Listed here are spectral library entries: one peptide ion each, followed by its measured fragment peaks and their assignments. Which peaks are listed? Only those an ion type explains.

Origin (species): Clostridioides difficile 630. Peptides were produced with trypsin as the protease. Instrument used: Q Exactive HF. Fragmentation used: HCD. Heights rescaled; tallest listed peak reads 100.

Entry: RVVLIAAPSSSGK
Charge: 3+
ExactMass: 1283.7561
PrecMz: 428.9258
data:
- [723.486, 16.3, "b7"]
- [704.359, 23.7, "y8"]
- [695.491, 18.4, "a7"]
- [652.451, 88.4, "b6"]
- [633.321, 19.1, "y7"]
- [624.458, 31.2, "a6"]
- [581.414, 79.9, "b5"]
- [562.284, 100.0, "y6"]
- [553.420, 23.7, "a5"]
- [544.272, 8.3, "y6-H2O"]
- [468.330, 94.2, "b4"]
- [465.232, 41.2, "y5"]
- [447.218, 3.6, "y5-H2O"]
- [440.335, 24.9, "a4"]
- [378.199, 26.8, "y4"]
- [359.156, 2.8, "int. PSSS"]
- [355.244, 16.6, "b3"]
- [327.250, 6.3, "a3"]
- [291.167, 17.1, "y3"]
- [281.645, 52.3, "y6 2+"]
- [204.134, 9.8, "y2"]
- [186.124, 3.0, "y2-H2O"]
- [185.129, 6.6, "int. IA"]
- [185.092, 5.8, "int. PS"]
- [157.134, 12.0, "int. IA-CO"]
- [157.097, 6.1, "int. PS-CO"]
- [147.113, 7.8, "y1"]
- [130.087, 7.5, "y1-NH3"]
- [129.102, 18.1, "y1-H2O"]
Est. probability: 99%

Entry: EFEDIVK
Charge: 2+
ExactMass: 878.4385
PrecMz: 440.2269
data:
- [750.408, 4.5, "y6"]
- [603.335, 49.4, "y5"]
- [585.325, 30.6, "y5-H2O"]
- [503.178, 15.5, "b4-H2O"]
- [474.293, 39.9, "y4"]
- [392.147, 5.0, "int. FED"]
- [388.150, 10.5, "b3-H2O"]
- [359.266, 17.0, "y3"]
- [358.162, 23.5, "int. EDI"]
- [340.150, 6.6, "int. EDI-H2O"]
- [328.188, 1.9, "int. DIV"]
- [277.119, 2.3, "b2"]
- [259.108, 24.1, "b2-H2O"]
- [249.124, 21.5, "a2"]
- [246.182, 57.3, "y2"]
- [245.077, 29.1, "int. ED"]
- [229.119, 12.7, "int. DI"]
- [228.172, 8.0, "y2-H2O"]
- [227.066, 8.2, "int. ED-H2O"]
- [213.161, 1.7, "int. IV"]
- [201.124, 13.2, "int. DI-CO"]
- [185.165, 2.5, "int. IV-CO"]
- [147.113, 71.3, "y1"]
- [130.087, 47.3, "y1-NH3"]
- [129.103, 35.4, "y1-H2O"]
- [120.081, 100.0, "F immonium"]
- [102.055, 29.2, "a1"]
Est. probability: 99%

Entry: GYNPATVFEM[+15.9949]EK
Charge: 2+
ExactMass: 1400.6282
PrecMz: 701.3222
data:
- [1067.508, 37.1, "y9"]
- [1049.492, 3.8, "y9-H2O"]
- [1003.509, 37.2, "y9-CH4SO"]
- [970.457, 15.8, "y8"]
- [906.461, 11.8, "y8-CH4SO"]
- [899.416, 32.2, "y7"]
- [835.417, 19.4, "y7-CH4SO"]
- [798.370, 21.5, "y6"]
- [734.369, 10.9, "y6-CH4SO"]
- [699.303, 41.3, "y5"]
- [635.305, 21.0, "y5-CH4SO"]
- [552.234, 11.0, "y4"]
- [534.257, 8.5, "y9 2+"]
- [525.255, 8.9, "y9-H2O 2+"]
- [486.201, 8.7, "b5-NH3"]
- [423.192, 14.9, "y3"]
- [359.191, 4.8, "y3-CH4SO"]
- [335.136, 8.8, "b3"]
- [278.115, 4.8, "int. YN"]
- [270.145, 8.8, "int. PAT"]
- [252.134, 5.3, "int. PAT-H2O"]
- [221.092, 25.2, "b2"]
- [212.104, 9.6, "int. NP"]
- [193.098, 100.0, "a2"]
- [169.098, 13.4, "int. PA"]
- [147.113, 10.4, "y1"]
- [141.102, 15.5, "int. PA-CO"]
- [136.076, 45.1, "Y immonium"]
- [129.103, 12.0, "y1-H2O"]
Est. probability: 99%